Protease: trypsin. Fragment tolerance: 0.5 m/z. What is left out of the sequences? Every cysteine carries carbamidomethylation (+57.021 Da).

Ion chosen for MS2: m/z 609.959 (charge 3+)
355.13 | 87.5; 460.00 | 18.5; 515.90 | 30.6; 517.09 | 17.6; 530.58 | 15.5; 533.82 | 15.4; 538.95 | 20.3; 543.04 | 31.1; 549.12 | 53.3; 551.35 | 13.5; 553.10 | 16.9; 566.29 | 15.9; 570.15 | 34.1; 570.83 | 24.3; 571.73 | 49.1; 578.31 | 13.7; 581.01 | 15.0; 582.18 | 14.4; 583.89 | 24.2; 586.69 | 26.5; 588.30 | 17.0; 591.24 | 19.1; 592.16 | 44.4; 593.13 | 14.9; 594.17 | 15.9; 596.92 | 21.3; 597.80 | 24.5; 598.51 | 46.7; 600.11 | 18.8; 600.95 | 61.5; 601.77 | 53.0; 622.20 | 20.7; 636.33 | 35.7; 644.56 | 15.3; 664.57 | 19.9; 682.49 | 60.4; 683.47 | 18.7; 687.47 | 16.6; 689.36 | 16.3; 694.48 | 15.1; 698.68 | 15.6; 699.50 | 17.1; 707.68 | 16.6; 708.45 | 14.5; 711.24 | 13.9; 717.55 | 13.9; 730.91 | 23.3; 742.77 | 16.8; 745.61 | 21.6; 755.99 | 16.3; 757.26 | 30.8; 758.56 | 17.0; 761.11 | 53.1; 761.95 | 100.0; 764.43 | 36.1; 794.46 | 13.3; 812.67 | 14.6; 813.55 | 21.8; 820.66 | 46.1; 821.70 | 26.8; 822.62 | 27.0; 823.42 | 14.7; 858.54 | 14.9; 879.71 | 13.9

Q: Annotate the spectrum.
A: 549.12 y5, 636.33 y6, 764.43 y7, 664.57 y12^2+, 588.30 b6, 689.36 b7, 596.92 b11^2+, 570.15 y10^2+ or b6-H2O

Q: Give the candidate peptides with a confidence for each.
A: NADISSTPMFQSPAFSK 0.99

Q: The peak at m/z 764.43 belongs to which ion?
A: The ion at m/z 764.43 is y7, corresponding to the last 7 residues (QSPAFSK), charge 1+.